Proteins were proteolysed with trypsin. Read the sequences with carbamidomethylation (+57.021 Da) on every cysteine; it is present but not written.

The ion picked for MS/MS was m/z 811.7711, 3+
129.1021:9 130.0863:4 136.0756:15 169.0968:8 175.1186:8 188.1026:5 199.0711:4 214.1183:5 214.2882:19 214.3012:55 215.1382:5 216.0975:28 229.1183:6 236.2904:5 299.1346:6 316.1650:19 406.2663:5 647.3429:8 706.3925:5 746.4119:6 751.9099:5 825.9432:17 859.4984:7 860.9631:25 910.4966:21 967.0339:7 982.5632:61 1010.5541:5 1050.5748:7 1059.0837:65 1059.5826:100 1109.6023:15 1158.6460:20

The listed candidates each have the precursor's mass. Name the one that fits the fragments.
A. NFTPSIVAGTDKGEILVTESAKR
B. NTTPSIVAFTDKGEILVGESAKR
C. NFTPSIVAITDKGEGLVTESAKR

B

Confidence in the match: 0.99
Peak assignments: 175.12: y1 | 188.10: a2 | 199.07: b2-17 | 216.10: b2 | 299.13: b3-18 | 647.34: y6 | 706.39: y20^3+ | 746.41: y7 | 751.91: y14^2+ | 859.50: y8 | 860.96: y16^2+ | 910.50: y17^2+ | 967.03: y18^2+ | 1010.55: y19^2+ | 1050.57: y20-17^2+ | 1059.08: y20^2+ | 1059.58: y20^2+ 13C | 1109.60: y21^2+ | 1158.65: y11